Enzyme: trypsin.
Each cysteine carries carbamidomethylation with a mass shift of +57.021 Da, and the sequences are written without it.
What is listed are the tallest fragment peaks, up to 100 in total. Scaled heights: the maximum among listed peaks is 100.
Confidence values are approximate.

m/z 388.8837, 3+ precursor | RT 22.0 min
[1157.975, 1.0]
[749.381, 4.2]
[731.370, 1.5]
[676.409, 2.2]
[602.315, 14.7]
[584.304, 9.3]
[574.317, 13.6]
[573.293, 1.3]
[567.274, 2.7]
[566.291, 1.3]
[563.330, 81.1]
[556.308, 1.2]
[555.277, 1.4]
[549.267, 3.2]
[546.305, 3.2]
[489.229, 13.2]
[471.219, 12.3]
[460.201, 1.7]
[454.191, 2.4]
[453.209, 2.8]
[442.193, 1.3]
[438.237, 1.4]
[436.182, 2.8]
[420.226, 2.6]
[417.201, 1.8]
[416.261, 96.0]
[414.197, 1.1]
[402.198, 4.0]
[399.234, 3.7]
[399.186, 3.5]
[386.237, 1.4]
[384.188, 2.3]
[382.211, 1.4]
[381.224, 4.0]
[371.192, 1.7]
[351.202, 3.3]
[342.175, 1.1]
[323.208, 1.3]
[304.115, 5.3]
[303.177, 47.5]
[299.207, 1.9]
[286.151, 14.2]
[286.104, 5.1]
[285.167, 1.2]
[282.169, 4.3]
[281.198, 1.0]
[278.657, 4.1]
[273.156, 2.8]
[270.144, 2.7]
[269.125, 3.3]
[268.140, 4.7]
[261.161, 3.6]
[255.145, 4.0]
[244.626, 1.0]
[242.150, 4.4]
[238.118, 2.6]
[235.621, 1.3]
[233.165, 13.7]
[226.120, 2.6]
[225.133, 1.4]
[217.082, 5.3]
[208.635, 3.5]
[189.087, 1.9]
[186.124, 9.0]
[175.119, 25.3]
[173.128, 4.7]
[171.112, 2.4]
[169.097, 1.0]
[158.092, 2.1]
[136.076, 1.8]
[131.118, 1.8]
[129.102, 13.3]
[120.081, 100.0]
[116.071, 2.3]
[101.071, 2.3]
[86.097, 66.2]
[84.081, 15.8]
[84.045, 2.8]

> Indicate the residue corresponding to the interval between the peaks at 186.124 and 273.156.
The step is 87.032; serine (S) has residue mass 87.032 and matches it.

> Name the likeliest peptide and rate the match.
GKSESLFLQR [0.99]

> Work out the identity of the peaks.
ion	m/z
imm. E-18	84.045
imm. K-17	84.081
imm. L/I	86.097
imm. Q	101.071
imm. F	120.081
y1-17	158.092
b2-17	169.097
y1	175.119
b2	186.124
SE-28 internal	189.087
y3(2+)	208.635
SE internal	217.082
LF-28 internal	233.165
LQ internal	242.150
b3-18	255.145
LF internal	261.161
b3	273.156
y4(2+)	282.169
y2-18	285.167
SES-18 internal	286.104
y2-17	286.151
y2	303.177
SES internal	304.115
b4-18	384.188
y3-17	399.234
b4	402.198
y3	416.261
SESL internal	417.201
y7-17(2+)	438.237
b5-18	471.219
b5	489.229
y4-17	546.305
y4	563.330
a6	574.317
b6-18	584.304
b6	602.315
y5	676.409
b7-18	731.370
b7	749.381

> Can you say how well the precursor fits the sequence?
That is an error of -0.5 ppm, since the calculated m/z is 388.8839.

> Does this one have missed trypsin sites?
Yes; the enzyme missed 1, after K2.

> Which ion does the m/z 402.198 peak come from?
The peak at m/z 402.198 is b4: the first 4 residues (GKSE), charge 1+.

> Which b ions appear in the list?
b2, b3, b4, b5, b6 and b7.